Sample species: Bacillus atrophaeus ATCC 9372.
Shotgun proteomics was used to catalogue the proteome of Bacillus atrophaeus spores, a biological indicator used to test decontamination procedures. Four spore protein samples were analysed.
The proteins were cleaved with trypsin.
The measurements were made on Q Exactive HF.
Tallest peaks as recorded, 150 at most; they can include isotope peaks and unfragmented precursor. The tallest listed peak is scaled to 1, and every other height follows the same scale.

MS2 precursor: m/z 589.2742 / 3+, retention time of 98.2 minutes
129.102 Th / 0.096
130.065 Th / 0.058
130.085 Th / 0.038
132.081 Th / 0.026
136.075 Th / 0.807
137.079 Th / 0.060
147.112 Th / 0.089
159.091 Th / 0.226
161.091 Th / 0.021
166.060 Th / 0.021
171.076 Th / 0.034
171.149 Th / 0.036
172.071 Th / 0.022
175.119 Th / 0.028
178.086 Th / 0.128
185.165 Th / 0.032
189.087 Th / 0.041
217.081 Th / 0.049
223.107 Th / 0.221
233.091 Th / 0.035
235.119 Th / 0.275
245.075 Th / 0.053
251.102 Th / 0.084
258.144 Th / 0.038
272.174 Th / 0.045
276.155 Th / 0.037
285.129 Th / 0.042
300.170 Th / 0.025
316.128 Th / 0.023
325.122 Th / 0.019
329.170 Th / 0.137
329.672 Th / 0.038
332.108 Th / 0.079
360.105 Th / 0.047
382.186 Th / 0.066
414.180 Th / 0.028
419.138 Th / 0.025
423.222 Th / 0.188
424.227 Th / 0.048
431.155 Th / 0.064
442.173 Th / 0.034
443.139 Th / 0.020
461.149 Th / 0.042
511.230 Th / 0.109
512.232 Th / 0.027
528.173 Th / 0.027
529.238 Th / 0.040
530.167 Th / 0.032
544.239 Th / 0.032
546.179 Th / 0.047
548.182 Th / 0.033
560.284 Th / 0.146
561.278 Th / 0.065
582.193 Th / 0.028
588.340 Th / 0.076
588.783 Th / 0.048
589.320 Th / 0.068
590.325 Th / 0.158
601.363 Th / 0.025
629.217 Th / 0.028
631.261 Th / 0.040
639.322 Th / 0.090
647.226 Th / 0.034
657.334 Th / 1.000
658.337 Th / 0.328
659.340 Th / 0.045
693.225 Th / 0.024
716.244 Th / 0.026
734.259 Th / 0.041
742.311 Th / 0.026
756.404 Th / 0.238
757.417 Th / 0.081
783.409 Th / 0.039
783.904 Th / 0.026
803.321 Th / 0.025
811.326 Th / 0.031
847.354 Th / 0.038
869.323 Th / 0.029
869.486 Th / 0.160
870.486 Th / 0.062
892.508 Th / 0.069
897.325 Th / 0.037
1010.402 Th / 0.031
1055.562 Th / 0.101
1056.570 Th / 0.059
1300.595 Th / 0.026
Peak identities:
129.102 y1-H2O
130.085 y1-NH3
136.075 Imm-Y
137.079 Imm-Y+i
147.112 y1
159.091 Imm-W
161.091 int ST-CO
171.076 int ST-H2O
189.087 int ST
217.081 int TD
223.107 a2
233.091 b2-H2O
235.119 int PH
245.075 int DE
251.102 b2
258.144 y2-H2O
272.174 int WL-CO
276.155 y2
300.170 int WL
316.128 int EW
329.170 y5²⁺
329.672 y5²⁺+i
332.108 int TDD
360.105 int DDE
382.186 int PHF
419.138 int STDD
423.222 y3
424.227 y3+i
431.155 int DEW
461.149 int TDDE
511.230 int PHFE
512.232 int PHFE+i
544.239 int DEWL
546.179 int DDEW
560.284 y4
639.322 y5-H2O
657.334 y5
658.337 y5+i
659.340 y5+2i
756.404 y6
869.323 a7
869.486 y7
870.486 y7+i
897.325 b7
1010.402 b8
1055.562 y8
1056.570 y8+i
Top candidate: YSTDDEWLVPHFEK (confidence 0.99)
Modifications: none
Molecular formula: C82H112N18O26
Monoisotopic mass: 1764.7995 Da
Bonds covered: 9 of 13
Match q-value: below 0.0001
Organism: Bacillus atrophaeus